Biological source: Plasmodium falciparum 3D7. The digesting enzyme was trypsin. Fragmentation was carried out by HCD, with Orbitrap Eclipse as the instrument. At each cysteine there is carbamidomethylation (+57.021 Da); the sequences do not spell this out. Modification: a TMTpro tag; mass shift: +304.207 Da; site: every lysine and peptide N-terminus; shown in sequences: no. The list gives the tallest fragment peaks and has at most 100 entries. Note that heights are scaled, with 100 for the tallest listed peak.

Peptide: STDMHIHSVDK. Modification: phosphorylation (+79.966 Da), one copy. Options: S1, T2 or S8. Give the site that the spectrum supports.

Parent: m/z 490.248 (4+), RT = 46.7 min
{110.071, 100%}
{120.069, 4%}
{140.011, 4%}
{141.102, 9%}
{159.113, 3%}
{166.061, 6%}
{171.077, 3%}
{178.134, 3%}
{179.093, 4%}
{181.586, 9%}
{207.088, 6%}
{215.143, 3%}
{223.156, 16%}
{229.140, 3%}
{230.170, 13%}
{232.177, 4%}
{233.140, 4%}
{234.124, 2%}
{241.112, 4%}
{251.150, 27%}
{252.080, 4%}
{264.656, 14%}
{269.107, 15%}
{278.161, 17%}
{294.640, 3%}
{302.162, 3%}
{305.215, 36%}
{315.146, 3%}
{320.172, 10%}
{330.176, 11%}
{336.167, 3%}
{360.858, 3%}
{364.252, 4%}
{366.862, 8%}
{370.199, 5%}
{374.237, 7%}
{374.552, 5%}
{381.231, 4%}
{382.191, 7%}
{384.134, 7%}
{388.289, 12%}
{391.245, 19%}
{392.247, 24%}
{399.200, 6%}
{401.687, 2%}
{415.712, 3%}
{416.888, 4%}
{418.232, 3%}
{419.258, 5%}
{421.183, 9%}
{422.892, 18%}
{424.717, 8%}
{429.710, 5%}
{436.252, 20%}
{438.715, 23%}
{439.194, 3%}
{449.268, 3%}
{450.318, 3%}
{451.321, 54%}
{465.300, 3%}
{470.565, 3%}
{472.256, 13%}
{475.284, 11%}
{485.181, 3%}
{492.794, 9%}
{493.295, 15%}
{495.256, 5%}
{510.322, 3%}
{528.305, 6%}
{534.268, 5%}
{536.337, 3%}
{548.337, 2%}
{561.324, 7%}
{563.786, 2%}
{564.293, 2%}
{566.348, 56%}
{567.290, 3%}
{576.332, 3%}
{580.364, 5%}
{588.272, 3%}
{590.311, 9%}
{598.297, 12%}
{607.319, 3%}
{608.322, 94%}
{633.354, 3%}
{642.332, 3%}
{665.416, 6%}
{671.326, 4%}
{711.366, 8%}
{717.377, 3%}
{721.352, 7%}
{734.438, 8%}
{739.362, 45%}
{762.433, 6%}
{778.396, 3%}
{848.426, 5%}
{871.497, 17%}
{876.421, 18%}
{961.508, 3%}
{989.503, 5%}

The ion evidence from b5^2 at 438.715, b3 at 608.322 and b4 at 739.362 matches a modified S8 and not a modification on T2. Ion(s) b1 at 392.247, b3 at 608.322 and b4 at 739.362: match for S8, no match for S1. The site turns out to be S8: STDMHIHS[Phospho]VDK.

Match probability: 99%
Peak annotations: 110.071 is immonium H; 608.322 is b3; 566.348 is y2; 451.321 is y1; 739.362 is b4; 305.215 is intact tag; 251.150 is internal HI; 392.247 is b1; 438.715 is b5^2; 436.252 is y5-98^2; 876.421 is b5; 871.497 is y5-98; 223.156 is internal HI-28; 493.295 is b2; 269.107 is internal MH; 598.297 is b8-98^2; 475.284 is b2-18; 590.311 is b3-18; 492.794 is y6-98^2; 734.438 is y4-98; 711.366 is a4; 384.134 is internal DMH; 382.191 is internal MHI; 561.324 is y7-98^2; 721.352 is b4-18; 665.416 is y3; 429.710 is b5-18^2; 848.426 is a5; 989.503 is b6; 495.256 is b6^2; 364.252 is a1; 241.112 is internal MH-28; 465.300 is a2; 961.508 is a6; 485.181 is internal TDMH; 564.293 is b7^2 iso1; 563.786 is b7^2; 548.337 is y2-18